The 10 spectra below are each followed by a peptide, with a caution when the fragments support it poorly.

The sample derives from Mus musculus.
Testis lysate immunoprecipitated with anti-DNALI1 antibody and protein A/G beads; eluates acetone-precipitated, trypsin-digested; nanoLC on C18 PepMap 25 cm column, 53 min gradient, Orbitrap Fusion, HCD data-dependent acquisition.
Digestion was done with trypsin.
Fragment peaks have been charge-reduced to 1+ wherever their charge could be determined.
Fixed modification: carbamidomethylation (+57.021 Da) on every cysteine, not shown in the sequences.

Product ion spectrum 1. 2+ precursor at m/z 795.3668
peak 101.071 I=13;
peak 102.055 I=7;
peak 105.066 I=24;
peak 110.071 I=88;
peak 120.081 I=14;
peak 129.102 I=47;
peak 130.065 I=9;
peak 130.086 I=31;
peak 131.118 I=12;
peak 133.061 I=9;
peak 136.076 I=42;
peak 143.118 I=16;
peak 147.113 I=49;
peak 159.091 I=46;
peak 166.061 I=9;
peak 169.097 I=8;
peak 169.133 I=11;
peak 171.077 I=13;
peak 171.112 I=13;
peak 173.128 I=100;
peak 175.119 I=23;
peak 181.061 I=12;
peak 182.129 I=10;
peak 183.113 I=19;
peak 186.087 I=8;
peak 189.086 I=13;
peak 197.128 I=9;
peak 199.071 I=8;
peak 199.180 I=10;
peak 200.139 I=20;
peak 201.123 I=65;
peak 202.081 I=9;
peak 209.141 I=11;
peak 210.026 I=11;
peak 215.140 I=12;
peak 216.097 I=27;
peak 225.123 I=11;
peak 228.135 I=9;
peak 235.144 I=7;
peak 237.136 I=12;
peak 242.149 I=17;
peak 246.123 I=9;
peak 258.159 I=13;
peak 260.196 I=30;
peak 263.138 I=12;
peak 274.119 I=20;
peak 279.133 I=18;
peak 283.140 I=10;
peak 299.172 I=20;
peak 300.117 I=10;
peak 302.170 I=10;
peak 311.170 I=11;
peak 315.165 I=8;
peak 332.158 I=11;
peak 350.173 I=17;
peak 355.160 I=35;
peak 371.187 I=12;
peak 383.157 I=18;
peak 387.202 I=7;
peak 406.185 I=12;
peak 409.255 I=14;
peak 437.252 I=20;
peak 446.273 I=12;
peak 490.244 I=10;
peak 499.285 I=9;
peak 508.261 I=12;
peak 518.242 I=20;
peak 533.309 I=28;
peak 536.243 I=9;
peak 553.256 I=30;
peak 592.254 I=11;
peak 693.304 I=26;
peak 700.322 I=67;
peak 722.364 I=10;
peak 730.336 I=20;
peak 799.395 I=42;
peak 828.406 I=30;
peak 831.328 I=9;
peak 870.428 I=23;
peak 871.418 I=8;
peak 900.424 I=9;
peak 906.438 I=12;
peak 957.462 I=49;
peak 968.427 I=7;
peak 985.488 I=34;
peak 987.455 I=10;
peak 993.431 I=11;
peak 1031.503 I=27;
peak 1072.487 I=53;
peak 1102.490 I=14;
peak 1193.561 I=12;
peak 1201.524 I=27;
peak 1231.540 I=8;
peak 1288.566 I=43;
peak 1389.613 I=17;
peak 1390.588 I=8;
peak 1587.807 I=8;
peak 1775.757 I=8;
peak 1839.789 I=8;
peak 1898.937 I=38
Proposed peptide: no peptide assigned
Precursor neutral mass: 1588.719 Da

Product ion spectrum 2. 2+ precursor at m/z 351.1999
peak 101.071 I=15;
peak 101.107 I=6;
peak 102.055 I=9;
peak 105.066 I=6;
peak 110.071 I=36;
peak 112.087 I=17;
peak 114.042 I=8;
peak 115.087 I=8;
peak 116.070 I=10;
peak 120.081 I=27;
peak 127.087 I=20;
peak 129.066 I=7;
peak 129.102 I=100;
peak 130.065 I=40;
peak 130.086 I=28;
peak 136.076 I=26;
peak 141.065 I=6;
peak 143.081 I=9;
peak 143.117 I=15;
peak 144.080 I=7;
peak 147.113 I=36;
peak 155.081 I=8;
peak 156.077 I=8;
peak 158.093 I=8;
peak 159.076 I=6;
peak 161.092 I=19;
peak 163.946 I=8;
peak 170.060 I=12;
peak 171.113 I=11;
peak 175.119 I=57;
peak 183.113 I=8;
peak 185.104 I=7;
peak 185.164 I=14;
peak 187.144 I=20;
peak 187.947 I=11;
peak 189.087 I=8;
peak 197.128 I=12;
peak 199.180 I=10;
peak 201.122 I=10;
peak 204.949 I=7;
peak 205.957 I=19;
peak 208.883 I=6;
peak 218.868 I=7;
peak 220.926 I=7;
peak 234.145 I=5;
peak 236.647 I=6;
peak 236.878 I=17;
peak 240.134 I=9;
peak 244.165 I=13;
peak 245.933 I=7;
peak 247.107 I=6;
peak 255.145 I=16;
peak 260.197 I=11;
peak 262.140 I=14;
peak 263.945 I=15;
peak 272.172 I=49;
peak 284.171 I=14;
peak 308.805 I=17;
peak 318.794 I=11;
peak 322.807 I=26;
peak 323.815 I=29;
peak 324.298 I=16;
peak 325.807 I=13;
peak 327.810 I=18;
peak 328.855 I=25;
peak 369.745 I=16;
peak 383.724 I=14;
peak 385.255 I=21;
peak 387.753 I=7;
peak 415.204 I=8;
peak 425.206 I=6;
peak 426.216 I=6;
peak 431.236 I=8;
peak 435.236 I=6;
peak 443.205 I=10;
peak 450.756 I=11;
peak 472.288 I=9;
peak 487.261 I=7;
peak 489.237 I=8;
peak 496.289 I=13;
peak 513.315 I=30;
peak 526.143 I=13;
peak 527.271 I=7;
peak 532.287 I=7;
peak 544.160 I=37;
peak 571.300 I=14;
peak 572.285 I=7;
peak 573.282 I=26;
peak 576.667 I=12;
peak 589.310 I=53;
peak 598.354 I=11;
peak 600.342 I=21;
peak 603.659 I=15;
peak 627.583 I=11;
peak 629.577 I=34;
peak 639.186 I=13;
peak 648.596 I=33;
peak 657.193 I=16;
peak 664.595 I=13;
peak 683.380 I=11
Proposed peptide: TSAIGPR
Estimated probability: 40%
Close rivals: ASASLPR, 30%; TSAGIPR, 5%; none of these, 25%
Precursor neutral mass: 700.385 Da
Peaks accounted for, assuming the first:
ion	m/z
Imm-R-NH3	112.087
y1-NH3	158.093
a2	161.092
y1	175.119
b2	189.087
y2-NH3	255.145
y2	272.172
y5-NH3	496.289
y5	513.315
y6	600.342

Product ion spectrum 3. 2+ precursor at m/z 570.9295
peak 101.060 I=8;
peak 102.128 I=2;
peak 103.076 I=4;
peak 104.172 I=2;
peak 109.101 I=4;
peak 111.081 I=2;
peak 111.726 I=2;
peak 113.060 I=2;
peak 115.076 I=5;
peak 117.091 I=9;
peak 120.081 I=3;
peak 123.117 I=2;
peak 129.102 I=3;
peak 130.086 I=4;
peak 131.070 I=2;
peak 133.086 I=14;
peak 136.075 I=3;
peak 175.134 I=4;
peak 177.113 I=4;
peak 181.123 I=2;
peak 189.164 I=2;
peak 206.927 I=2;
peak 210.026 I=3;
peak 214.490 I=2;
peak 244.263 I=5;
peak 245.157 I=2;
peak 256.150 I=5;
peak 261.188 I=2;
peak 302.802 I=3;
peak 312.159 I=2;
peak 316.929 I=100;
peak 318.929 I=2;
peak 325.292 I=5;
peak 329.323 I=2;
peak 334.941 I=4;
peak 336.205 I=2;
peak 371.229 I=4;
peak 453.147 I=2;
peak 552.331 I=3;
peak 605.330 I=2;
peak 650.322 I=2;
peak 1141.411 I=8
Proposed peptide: no peptide assigned
Precursor neutral mass: 1139.844 Da

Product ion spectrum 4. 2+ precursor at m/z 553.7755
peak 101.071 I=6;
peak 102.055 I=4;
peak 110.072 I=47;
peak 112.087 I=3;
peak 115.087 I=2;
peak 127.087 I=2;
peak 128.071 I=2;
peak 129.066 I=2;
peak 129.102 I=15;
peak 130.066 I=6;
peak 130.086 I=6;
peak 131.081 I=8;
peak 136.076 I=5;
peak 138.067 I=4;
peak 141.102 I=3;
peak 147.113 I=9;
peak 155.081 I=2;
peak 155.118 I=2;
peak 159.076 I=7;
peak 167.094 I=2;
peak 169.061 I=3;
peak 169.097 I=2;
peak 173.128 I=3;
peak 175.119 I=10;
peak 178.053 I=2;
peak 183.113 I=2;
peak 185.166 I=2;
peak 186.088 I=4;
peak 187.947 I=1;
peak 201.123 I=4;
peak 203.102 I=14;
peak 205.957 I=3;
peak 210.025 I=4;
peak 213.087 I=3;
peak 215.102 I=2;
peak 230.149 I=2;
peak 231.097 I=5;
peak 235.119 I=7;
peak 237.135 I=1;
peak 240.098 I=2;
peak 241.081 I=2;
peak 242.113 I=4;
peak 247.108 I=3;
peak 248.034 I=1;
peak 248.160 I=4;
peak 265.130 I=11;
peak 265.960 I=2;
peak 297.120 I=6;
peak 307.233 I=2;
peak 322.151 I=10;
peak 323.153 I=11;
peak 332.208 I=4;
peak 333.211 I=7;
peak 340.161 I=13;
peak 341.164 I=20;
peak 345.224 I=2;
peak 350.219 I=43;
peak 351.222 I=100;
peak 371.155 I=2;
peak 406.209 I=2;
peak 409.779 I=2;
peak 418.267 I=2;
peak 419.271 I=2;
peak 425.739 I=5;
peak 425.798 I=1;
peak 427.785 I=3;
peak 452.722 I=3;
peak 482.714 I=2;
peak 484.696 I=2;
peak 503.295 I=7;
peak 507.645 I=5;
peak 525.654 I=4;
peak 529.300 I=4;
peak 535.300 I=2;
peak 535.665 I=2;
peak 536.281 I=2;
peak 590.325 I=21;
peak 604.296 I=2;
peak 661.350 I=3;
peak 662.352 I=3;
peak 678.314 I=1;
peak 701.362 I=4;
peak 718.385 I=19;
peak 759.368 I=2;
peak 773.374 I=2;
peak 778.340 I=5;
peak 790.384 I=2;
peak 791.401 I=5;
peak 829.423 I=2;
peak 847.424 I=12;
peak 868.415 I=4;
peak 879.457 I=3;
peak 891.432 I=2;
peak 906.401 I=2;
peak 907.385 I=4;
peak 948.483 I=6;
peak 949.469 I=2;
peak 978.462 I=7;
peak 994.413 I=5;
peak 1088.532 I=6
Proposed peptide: SATEQSGTGIR
Estimated probability: 95%
Modifications: none
Error: +0.1 ppm
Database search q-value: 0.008
Precursor neutral mass: 1105.536 Da
Peaks accounted for:
ion	m/z
Imm-Q	101.071
Imm-E	102.055
Imm-R-NH3	112.087
a2	131.081
b2	159.076
y1	175.119
b3-H2O	242.113
y3	345.224
b4-H2O	371.155
y5	503.295
y6	590.325
y7-NH3	701.362
y7	718.385
y8-H2O	829.423
y8	847.424
y9	948.483

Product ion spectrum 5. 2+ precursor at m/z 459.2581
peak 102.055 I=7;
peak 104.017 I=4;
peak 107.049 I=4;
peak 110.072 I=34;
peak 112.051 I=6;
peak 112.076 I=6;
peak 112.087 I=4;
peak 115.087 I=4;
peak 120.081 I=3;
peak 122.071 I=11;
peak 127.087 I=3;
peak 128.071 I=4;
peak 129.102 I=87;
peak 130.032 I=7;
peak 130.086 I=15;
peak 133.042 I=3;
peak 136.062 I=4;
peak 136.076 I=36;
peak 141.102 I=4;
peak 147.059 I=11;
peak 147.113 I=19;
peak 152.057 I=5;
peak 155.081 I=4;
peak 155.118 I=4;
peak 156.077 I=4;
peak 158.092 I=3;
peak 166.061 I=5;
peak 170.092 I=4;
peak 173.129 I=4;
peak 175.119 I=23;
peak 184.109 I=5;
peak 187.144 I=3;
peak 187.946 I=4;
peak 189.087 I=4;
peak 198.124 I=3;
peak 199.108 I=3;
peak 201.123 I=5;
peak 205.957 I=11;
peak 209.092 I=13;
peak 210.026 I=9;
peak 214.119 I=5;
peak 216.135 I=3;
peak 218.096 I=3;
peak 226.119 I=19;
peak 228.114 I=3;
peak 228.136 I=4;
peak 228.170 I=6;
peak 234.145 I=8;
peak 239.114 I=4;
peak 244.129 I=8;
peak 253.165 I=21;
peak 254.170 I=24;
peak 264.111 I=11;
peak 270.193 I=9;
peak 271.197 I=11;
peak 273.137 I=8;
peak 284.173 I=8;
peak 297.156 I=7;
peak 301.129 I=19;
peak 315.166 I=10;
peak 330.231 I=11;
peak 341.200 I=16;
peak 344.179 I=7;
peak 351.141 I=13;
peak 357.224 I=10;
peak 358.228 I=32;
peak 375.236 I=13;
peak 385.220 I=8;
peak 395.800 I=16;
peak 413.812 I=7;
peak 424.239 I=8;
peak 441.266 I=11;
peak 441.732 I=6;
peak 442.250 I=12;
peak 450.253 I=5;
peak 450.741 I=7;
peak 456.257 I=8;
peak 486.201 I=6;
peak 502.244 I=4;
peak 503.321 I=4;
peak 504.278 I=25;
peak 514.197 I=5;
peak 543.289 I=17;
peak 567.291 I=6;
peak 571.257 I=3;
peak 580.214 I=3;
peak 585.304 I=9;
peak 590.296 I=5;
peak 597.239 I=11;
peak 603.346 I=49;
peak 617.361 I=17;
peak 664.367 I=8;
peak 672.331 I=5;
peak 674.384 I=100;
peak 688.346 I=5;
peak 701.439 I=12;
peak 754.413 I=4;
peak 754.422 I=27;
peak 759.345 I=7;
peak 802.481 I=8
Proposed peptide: DKAVESLR
Estimated probability: 85%
Close rivals: none of these, 15%
Modifications: none
Error: +4.2 ppm
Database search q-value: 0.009
Precursor neutral mass: 916.502 Da
Peaks accounted for:
ion	m/z
Imm-E	102.055
Imm-R-NH3	112.087
y1-NH3	158.092
y1	175.119
b4-NH3++	199.108
a2	216.135
b2-H2O	226.119
b2	244.129
y2-H2O	270.193
b3-H2O	297.156
b3	315.166
y3-H2O	357.224
y3	375.236
prec-H2O++	450.253
prec-NH3++	450.741
y4	504.278
y5	603.346
y6	674.384
y7	802.481

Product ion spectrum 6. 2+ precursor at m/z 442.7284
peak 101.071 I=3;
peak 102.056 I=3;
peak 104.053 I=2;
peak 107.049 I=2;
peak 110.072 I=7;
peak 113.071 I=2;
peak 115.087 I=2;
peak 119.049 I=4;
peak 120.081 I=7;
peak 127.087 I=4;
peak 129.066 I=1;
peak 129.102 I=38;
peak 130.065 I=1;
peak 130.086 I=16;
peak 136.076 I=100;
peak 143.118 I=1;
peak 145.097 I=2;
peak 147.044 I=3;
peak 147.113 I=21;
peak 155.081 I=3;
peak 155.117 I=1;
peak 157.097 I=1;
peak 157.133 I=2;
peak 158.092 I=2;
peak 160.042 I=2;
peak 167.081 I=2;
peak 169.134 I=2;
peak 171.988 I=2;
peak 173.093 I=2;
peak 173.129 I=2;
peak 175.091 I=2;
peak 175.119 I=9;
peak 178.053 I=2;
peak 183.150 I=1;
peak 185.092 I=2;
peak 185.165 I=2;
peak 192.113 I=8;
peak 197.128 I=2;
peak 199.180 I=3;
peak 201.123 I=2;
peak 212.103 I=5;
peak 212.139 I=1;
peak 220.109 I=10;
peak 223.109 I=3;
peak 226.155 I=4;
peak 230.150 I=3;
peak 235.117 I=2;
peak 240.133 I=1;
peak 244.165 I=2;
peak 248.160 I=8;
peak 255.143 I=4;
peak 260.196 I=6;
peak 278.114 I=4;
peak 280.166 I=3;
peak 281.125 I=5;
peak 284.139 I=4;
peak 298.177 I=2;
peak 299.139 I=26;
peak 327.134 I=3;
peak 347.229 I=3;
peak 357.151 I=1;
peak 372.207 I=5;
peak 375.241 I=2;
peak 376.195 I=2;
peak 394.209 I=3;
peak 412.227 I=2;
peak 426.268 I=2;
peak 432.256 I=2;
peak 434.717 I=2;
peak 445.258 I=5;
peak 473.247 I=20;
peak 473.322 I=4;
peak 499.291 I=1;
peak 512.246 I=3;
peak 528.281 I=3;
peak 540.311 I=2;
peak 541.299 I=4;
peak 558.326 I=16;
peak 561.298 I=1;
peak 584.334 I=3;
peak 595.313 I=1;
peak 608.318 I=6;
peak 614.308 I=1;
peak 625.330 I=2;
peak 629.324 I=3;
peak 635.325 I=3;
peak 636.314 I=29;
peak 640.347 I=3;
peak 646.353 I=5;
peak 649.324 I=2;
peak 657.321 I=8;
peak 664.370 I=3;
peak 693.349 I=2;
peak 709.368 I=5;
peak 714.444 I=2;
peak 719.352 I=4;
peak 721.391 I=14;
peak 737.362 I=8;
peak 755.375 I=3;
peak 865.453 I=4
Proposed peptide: YYNPSLK
Estimated probability: 80%
Close rivals: none of these, 20%
Precursor neutral mass: 883.442 Da
Peaks accounted for:
ion	m/z
y1-H2O	129.102
y1-NH3	130.086
Imm-Y	136.076
y1	147.113
y2	260.196
internal-PSL-H2O	280.166
internal-PSL	298.177
a2	299.139
b2	327.134
y3	347.229
y4-H2O	426.268
y5-H2O	540.311
y5-NH3	541.299
y5	558.326
y6	721.391

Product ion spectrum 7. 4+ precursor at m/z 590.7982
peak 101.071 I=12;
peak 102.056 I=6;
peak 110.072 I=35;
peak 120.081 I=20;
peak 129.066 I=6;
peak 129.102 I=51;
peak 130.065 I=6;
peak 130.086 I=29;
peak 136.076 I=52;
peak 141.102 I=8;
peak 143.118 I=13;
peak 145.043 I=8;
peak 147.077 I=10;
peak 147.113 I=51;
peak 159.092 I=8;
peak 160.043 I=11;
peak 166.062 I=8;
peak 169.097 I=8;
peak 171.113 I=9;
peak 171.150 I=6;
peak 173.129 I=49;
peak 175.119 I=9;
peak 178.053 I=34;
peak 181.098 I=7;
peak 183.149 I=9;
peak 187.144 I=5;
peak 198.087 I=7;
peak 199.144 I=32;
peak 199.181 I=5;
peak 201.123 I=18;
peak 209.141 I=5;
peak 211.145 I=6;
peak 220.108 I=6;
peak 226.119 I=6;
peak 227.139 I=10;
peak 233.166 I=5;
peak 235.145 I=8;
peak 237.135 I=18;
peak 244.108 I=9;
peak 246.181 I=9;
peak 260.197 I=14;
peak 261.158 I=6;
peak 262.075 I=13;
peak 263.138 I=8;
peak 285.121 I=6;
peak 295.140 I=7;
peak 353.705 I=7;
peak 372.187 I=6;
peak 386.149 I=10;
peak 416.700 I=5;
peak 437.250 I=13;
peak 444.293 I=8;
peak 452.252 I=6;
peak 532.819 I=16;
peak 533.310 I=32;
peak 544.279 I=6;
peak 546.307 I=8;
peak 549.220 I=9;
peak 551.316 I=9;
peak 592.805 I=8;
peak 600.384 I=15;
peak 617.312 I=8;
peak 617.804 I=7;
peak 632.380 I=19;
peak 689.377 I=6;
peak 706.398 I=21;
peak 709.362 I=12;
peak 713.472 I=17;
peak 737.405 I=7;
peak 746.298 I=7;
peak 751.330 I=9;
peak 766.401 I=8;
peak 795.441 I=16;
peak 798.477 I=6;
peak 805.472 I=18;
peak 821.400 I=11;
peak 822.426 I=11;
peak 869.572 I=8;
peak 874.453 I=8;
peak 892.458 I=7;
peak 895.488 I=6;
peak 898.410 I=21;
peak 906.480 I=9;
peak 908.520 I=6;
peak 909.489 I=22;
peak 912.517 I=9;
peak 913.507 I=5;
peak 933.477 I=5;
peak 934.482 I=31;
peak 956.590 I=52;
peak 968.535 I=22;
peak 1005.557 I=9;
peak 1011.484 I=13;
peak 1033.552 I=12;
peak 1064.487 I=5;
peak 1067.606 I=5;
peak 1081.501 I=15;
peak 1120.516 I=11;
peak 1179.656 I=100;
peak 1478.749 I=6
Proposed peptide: no peptide assigned
Precursor neutral mass: 2359.164 Da

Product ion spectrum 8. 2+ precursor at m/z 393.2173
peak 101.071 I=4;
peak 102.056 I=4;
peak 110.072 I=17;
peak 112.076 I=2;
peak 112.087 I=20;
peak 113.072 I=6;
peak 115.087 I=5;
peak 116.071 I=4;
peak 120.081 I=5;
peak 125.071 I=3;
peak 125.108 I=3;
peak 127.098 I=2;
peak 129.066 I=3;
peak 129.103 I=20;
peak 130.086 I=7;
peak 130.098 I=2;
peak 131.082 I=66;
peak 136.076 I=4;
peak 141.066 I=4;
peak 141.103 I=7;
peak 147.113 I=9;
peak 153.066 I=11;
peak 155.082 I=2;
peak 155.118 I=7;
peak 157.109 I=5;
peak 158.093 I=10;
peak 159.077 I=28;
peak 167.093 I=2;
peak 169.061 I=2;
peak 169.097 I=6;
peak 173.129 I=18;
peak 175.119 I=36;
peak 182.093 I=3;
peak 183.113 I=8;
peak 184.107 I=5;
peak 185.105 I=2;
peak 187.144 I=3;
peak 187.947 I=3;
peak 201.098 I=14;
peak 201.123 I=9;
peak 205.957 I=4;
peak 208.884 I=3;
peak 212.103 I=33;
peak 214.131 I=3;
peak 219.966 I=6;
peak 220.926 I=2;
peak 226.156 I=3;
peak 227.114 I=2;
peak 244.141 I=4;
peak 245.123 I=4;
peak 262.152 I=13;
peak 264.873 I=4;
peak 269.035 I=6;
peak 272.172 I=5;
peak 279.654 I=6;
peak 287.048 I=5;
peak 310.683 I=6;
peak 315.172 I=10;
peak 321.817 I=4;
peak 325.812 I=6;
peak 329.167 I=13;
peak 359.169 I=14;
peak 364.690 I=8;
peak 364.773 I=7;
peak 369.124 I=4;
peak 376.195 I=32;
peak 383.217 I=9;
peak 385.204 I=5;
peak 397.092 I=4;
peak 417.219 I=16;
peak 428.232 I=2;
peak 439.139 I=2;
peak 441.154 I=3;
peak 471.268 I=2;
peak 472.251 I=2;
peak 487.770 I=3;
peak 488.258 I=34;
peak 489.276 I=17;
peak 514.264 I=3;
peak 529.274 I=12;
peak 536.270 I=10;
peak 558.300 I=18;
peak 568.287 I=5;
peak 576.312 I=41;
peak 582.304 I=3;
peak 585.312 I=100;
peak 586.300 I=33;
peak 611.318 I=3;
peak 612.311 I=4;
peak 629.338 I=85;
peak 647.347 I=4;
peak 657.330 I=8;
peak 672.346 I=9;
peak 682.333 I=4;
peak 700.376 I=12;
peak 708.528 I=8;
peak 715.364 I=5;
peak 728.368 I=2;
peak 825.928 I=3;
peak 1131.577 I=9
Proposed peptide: LSPANQR
Estimated probability: 75%
Close rivals: none of these, 25%
Precursor neutral mass: 784.420 Da
Peaks accounted for:
ion	m/z
Imm-Q	101.071
Imm-R-NH3	112.087
y1-H2O	157.109
y1-NH3	158.093
a2	173.129
y1	175.119
b2-H2O	183.113
b2	201.123
y3	417.219
y4	488.258
y5-NH3	568.287
y5	585.312
b6	611.318
y6	672.346

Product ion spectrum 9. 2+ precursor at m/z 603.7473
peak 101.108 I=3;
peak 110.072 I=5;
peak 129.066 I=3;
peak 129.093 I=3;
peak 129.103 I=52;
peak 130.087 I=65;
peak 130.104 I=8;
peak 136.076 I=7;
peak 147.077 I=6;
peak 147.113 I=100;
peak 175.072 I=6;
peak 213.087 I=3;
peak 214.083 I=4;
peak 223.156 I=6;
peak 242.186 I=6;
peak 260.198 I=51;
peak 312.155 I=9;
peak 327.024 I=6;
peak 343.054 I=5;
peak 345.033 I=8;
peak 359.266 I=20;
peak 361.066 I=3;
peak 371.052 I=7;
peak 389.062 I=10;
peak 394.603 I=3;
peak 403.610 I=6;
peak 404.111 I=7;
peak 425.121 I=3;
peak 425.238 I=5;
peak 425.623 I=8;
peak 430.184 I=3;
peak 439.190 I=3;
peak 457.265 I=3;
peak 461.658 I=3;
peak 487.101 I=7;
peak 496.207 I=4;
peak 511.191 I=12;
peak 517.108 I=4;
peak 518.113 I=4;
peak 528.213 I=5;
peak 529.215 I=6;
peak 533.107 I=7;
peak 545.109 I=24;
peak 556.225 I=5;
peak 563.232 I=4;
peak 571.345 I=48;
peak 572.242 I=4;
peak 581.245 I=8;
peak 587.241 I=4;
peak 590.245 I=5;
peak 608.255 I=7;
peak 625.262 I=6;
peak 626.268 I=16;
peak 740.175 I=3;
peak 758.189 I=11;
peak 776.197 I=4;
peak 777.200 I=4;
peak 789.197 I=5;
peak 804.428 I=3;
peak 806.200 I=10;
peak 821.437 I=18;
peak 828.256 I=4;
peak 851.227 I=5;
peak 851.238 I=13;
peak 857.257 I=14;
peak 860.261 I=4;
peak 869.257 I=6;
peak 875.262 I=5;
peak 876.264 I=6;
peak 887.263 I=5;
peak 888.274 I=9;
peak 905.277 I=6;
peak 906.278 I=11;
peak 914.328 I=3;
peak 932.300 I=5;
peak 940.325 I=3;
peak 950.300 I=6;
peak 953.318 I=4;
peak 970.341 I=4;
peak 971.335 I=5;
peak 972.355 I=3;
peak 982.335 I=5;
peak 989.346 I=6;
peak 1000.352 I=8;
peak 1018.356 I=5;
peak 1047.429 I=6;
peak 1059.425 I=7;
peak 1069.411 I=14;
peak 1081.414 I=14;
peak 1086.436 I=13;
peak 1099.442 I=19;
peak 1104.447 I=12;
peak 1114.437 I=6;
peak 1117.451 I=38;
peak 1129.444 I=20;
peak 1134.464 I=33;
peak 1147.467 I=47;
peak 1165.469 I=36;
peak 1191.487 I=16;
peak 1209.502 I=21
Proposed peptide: no confident match
Precursor neutral mass: 1205.480 Da

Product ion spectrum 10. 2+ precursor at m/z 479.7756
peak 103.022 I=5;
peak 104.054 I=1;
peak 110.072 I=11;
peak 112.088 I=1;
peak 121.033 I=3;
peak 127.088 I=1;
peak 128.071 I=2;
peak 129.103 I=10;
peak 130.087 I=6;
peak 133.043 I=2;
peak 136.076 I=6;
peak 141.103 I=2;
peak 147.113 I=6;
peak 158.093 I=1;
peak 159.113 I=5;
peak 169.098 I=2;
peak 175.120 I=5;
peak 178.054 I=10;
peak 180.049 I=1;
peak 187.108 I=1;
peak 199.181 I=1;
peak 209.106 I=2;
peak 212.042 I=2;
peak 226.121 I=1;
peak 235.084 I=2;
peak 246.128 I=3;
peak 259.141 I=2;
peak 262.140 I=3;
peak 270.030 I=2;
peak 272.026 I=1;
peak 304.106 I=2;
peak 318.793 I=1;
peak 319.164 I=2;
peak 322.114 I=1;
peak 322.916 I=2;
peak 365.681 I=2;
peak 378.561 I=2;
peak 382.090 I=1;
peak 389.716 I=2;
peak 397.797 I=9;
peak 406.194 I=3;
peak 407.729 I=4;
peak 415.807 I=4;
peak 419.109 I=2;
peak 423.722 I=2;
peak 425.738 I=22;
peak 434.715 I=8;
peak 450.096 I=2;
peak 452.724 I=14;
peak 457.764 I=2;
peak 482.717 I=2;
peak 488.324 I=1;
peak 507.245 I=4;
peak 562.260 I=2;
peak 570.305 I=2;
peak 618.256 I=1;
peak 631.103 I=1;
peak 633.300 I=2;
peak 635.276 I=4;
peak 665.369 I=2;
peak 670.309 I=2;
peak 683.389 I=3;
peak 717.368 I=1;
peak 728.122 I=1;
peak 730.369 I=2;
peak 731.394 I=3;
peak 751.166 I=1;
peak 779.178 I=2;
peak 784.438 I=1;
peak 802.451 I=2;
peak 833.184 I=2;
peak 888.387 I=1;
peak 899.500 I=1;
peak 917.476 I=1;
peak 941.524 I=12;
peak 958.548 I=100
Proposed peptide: RGQEVLTR
Estimated probability: 75%
Close rivals: none of these, 25%
Precursor neutral mass: 957.537 Da
Peaks accounted for:
ion	m/z
Imm-R-NH3	112.088
y1-NH3	158.093
y1	175.120
y2-NH3	259.141
y4	488.324
b5	570.305
b6	683.389
b7	784.438
y7	802.451
prec	958.548